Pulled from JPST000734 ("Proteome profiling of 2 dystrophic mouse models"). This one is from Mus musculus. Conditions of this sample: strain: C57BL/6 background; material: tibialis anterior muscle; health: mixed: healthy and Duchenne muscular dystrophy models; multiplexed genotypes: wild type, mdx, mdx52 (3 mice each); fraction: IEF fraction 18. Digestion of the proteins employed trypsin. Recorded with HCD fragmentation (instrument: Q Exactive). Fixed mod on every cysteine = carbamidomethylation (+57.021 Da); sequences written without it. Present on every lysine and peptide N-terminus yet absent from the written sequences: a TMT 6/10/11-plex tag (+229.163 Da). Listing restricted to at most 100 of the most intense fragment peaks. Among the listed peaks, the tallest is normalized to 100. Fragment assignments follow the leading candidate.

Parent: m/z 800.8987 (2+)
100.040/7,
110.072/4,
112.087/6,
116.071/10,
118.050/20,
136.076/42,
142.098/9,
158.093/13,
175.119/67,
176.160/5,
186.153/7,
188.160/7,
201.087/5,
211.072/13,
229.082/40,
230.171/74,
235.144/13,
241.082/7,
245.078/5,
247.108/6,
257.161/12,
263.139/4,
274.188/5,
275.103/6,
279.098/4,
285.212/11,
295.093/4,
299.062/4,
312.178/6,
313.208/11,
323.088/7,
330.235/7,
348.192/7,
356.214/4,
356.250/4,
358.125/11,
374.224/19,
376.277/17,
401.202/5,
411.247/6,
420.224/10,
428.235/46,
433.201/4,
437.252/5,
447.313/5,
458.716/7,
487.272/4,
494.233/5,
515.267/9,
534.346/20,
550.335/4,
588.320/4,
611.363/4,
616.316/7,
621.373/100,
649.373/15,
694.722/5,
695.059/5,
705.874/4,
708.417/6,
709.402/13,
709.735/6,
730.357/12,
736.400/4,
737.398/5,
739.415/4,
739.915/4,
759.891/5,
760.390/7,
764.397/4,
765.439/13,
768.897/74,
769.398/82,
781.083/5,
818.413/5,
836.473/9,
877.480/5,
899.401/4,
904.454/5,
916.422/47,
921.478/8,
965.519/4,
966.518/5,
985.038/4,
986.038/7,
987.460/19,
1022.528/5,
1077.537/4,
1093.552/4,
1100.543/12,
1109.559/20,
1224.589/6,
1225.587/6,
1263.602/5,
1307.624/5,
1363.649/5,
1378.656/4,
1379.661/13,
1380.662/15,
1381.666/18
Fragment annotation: y1 at 175.119; y2 at 274.188; y3 at 437.252; y4 at 550.335; y5 at 621.373; y6 at 736.400; y8 at 921.478; y9 at 1022.528; y10 at 1109.559; y11 at 1224.589; y1-NH3 at 158.093; y2-NH3 at 257.161; y3-NH3 at 420.224; y8-NH3 at 904.454; b2-CH4SO at 428.235; b3-CH4SO at 515.267; b4-CH4SO at 616.316; b5-CH4SO at 730.357; b7-CH4SO at 916.422; b8-CH4SO at 987.460; b9-CH4SO at 1100.543; b10-CH4SO at 1263.602; precursor-CH4SO^2+ at 768.897; internal ALY at 348.192; Imm-R-NH3 at 112.087; Imm-Y at 136.076; tag ion at 230.171; precursor-CH4SO^2+ iso1 at 769.398; y11 iso1 at 1225.587
Best candidate: M(+15.99)DSTNADALYVR 0.99
PTMs: oxidation on M1; Chemical formula: C64[13C]4H110N17[15N]O24S; Calculated mass: 1599.7766 Da; Precursor mass error: +3.9 ppm; Intensity explained: 56%; Backbone bonds with an ion: 10 of 11; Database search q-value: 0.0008; Organism: Mus musculus; Observed mass: 1599.783 Da